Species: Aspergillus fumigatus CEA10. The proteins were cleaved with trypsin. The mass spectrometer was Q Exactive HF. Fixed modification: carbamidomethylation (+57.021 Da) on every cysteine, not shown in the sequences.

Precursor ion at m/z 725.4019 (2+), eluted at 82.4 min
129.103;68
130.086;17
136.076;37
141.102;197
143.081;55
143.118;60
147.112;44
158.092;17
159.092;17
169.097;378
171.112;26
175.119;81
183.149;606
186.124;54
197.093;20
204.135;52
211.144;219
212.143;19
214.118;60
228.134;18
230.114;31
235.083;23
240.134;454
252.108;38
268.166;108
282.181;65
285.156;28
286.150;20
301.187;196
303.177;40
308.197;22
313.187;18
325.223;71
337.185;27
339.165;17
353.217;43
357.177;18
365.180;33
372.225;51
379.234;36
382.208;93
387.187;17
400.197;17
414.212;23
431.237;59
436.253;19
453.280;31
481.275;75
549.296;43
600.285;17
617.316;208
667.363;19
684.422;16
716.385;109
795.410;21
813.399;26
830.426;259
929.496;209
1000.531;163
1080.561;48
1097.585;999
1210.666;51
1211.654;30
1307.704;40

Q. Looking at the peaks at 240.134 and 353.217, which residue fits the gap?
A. The residue matching the gap of 113.083 is leucine or isoleucine (L/I), residue mass 113.084.

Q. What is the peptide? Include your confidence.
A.
  AAPLPAVNVWQQR (confidence 99%)

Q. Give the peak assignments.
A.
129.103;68 ?
130.086;17 ?
136.076;37 ?
141.102;197 int(AP-CO)
143.081;55 b(2)+
143.118;60 int(AV-CO)
147.112;44 ?
158.092;17 y(1)-NH3+
159.092;17 immonium W
169.097;378 int(AP)
171.112;26 int(AV)
175.119;81 y(1)+
183.149;606 int(PL-CO)
186.124;54 int(VN-CO)
197.093;20 ?
204.135;52 ?
211.144;219 int(PL)
212.143;19 ?
214.118;60 int(VN)
228.134;18 ?
230.114;31 ?
235.083;23 ?
240.134;454 b(3)+
252.108;38 ?
268.166;108 int(PAV)
282.181;65 int(APL)
285.156;28 int(AVN)
286.150;20 y(2)-NH3+
301.187;196 ?
303.177;40 y(2)+
308.197;22 int(PLP)
313.187;18 int(VNV)
325.223;71 a(4)+
337.185;27 ?
339.165;17 ?
353.217;43 b(4)+
357.177;18 ?
365.180;33 ?
372.225;51 ?
379.234;36 int(APLP)
382.208;93 int(PAVN)
387.187;17 ?
400.197;17 int(NVW)
414.212;23 y(3)-NH3+
431.237;59 y(3)+
436.253;19 ?
453.280;31 ?
481.275;75 int(PAVNV)
549.296;43 y(9)++
600.285;17 y(4)-NH3+
617.316;208 y(4)+
667.363;19 ?
684.422;16 ?
716.385;109 y(5)+
795.410;21 ?
813.399;26 y(6)-NH3+
830.426;259 y(6)+
929.496;209 y(7)+
1000.531;163 y(8)+
1080.561;48 y(9)-NH3+
1097.585;999 y(9)+
1210.666;51 y(10)+
1211.654;30 ?
1307.704;40 ?

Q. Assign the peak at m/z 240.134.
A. m/z 240.134 = b(3)+; the first 3 residues (AAP), charge 1+.

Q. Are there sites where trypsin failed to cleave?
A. Count: 0.

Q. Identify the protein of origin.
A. Uncharacterized protein (KXV57_008776, A0A8H4HK76), residues 160 to 172.